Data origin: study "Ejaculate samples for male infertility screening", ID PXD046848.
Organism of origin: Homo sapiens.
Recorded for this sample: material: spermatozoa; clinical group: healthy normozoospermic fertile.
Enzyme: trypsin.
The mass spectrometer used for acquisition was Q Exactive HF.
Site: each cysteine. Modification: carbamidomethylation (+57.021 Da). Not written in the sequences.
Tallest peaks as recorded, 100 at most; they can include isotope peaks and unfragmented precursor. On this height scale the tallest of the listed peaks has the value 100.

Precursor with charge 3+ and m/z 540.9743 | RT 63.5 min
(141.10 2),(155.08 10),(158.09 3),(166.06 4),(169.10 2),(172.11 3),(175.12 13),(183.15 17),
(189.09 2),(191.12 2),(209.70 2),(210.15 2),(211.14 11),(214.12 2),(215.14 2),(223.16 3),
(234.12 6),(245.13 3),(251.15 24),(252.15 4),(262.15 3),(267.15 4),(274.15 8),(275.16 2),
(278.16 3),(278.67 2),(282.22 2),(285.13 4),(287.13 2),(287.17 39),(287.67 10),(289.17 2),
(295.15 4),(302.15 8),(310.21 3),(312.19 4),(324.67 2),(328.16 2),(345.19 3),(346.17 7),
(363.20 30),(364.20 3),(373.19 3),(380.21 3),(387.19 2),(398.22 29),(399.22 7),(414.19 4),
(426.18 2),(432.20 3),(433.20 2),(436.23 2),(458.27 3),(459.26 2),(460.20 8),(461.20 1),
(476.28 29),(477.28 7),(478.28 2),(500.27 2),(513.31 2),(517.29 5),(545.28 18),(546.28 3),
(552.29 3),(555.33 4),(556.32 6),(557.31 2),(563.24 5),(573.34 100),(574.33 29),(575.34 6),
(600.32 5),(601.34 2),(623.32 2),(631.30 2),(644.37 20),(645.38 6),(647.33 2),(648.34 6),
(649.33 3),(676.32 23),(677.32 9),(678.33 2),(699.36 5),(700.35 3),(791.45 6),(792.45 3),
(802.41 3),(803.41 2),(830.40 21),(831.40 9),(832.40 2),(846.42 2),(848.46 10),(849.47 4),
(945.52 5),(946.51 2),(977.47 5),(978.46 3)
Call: none found
Neutral mass: 1619.901 Da